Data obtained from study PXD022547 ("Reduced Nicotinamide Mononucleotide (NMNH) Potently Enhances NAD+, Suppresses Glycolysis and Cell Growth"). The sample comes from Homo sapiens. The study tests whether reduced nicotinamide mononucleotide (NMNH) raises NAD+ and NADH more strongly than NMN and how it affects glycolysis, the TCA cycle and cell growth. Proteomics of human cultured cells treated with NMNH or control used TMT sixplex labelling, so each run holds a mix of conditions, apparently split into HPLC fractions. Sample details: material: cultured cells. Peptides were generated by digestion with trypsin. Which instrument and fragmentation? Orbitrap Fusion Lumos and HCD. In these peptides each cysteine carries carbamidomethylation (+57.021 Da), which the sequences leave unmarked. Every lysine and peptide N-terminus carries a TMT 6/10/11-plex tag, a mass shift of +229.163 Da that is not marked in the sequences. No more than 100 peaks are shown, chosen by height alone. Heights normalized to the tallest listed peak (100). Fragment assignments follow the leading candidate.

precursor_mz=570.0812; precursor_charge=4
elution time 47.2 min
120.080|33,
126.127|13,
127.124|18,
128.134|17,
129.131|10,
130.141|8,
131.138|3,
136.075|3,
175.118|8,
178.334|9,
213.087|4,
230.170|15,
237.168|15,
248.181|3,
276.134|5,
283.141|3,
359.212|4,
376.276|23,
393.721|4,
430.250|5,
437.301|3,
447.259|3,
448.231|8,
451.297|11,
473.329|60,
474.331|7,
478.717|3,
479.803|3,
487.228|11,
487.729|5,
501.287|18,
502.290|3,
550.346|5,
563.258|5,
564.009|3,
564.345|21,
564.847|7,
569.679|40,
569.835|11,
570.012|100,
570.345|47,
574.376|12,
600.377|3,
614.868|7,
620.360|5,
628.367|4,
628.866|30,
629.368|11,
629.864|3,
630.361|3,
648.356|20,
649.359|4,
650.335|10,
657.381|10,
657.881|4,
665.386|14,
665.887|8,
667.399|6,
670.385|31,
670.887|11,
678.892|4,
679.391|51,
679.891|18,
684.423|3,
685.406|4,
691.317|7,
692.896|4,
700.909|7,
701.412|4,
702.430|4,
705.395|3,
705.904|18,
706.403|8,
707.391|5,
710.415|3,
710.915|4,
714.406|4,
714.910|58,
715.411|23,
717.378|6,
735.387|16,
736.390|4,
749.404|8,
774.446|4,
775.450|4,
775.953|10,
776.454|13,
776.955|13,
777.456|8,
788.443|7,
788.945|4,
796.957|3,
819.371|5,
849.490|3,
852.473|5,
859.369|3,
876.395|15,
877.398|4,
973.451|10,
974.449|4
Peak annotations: imm(F) at 120.080, reporter at 126.127, reporter at 127.124, reporter at 128.134, reporter at 129.131, reporter at 130.141, reporter at 131.138, tag ion at 230.170, y2²⁺ at 237.168, internal FQ at 276.134, y1 at 376.276, b4²⁺ at 451.297, y2 at 473.329, y2 13C at 474.331, b6²⁺ at 564.345, b6²⁺ 13C at 564.847, y3 at 574.376, b7²⁺ at 628.866, b7²⁺ 13C at 629.368, b7²⁺ 13C2 at 629.864, b7²⁺ 13C3 at 630.361, b8-H2O²⁺ at 670.385, b8-H2O²⁺ 13C at 670.887, b8²⁺ at 679.391, b8²⁺ 13C at 679.891, y4-H2O at 684.423, y4-NH3 at 685.406, y4 at 702.430, b9-H2O²⁺ at 705.904, b9-H2O²⁺ 13C at 706.403, b9²⁺ at 714.910, b9²⁺ 13C at 715.411, b10²⁺ at 788.443, b10²⁺ 13C at 788.945, b11²⁺ at 852.473
Possible peptides:
1. KLNSPEETAFQTPK: 0.99
Modifications: only the fixed ones | Molecular formula: C94[13C]12H172N21[15N]3O30 | Theoretical neutral mass: 2276.2985 Da | Error: -1.2 ppm | Explained intensity: 49% | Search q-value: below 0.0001 | Observed mass: 2276.296 Da
Probably mixed in: EAAFSPGQQDWSR, 3+, precursor 569.95. Ions: y1 at 175.118, b2 at 430.250, y3 at 448.231, b3 at 501.287, y4 at 563.258, b4 at 648.356, y5 at 691.317, b5 at 735.387, y6 at 819.371, y7 at 876.395, y8 at 973.451